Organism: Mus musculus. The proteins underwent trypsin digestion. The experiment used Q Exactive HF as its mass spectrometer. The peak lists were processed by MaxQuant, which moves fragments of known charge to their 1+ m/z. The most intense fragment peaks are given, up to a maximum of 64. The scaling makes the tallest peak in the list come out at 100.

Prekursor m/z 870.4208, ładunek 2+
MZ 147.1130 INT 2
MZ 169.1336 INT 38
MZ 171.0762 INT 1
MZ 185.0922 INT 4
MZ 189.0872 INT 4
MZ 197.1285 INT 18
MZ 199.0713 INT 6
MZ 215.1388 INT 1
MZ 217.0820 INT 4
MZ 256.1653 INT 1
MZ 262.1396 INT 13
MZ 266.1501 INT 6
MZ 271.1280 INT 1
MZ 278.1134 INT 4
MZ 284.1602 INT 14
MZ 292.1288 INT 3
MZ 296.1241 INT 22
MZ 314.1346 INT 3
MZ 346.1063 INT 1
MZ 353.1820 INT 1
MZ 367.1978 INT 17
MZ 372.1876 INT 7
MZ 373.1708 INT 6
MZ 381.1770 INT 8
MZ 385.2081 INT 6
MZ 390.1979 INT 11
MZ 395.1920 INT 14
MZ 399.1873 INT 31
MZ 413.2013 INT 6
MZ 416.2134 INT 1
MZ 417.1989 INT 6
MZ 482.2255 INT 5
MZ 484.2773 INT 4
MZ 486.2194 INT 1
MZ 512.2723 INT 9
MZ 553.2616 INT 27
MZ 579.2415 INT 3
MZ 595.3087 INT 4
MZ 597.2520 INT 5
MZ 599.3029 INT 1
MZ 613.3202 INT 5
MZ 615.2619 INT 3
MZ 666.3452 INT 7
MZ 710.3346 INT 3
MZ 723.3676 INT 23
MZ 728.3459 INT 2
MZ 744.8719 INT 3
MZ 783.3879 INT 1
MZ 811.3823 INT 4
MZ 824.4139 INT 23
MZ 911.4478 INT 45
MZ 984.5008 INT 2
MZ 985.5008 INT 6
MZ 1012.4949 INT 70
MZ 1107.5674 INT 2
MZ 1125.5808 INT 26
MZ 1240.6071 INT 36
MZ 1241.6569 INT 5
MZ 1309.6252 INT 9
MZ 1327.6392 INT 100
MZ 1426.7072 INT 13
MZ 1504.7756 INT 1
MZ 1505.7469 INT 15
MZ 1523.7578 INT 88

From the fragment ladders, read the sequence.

With a charge of 2+, the precursor at m/z 870.4208 amounts to 1738.827 Da as a neutral molecule.

Here is the y series, read from the C-terminus and starting from water plus a proton (19.018):
y1 147.1130: +128.0952 = K
y2 262.1396: +115.0266 = D
y3 390.1979: +128.0583 = Q
y4 553.2616: +163.0637 = Y
y5 666.3452: +113.0836 = L/I
y6 723.3676: +57.0224 = G
y7 824.4139: +101.0463 = T
y8 911.4478: +87.0339 = S
y9 1012.4949: +101.0471 = T
y10 1125.5808: +113.0859 = L/I
y11 1240.6071: +115.0263 = D
y12 1327.6392: +87.0321 = S
y13 1426.7072: +99.0680 = V
y14 1523.7578: +97.0506 = P
How far from the last y ion to MH+? 216.08 = a gap (could be C + L/I, or D + T, or E + S, in either order)

Start at 1.007 (a proton) and follow the b series from the N-terminus:
b2 217.0820: +216.0747 = a gap (could be C + L/I, or D + T, or E + S, in either order)
b3 314.1346: +97.0526 = P
b4 413.2013: +99.0667 = V
b6 615.2619: +202.0606 = a gap (could be A + M, or C + V, or D + S, in either order)
b7 728.3459: +113.0840 = L/I

Result: <gap 216.0747>PVSDLTSTGLYQDK, incomplete where a mass is shown. L = Leu or Ile.

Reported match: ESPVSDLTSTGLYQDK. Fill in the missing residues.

Gap 216.0747 -> ES (216.075)
Whole peptide: calculated 1738.826 Da, measured 1738.827.

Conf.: 99%
Peak labels: 147.1130 = y1, 169.1336 = internal-PV-CO, 185.0922 = internal-SP, 189.0872 = a2, 197.1285 = internal-PV, 199.0713 = b2-H2O, 215.1388 = internal-LT, 217.0820 = b2, 262.1396 = y2, 266.1501 = internal-SPV-H2O, 284.1602 = internal-SPV, 292.1288 = internal-YQ, 296.1241 = b3-H2O, 314.1346 = b3, 372.1876 = y3-H2O, 373.1708 = y3-NH3, 385.2081 = a4, 390.1979 = y3, 395.1920 = b4-H2O, 399.1873 = internal-PVSD, 413.2013 = b4, 417.1989 = internal-SDLT, 482.2255 = b5-H2O, 512.2723 = internal-PVSDL, 553.2616 = y4, 597.2520 = b6-H2O, 613.3202 = internal-PVSDLT, 615.2619 = b6, 666.3452 = y5, 710.3346 = b7-H2O, 723.3676 = y6, 728.3459 = b7, 811.3823 = b8-H2O, 824.4139 = y7, 911.4478 = y8, 1012.4949 = y9, 1107.5674 = y10-H2O, 1125.5808 = y10, 1240.6071 = y11, 1309.6252 = y12-H2O, 1327.6392 = y12, 1426.7072 = y13, 1505.7469 = y14-H2O, 1523.7578 = y14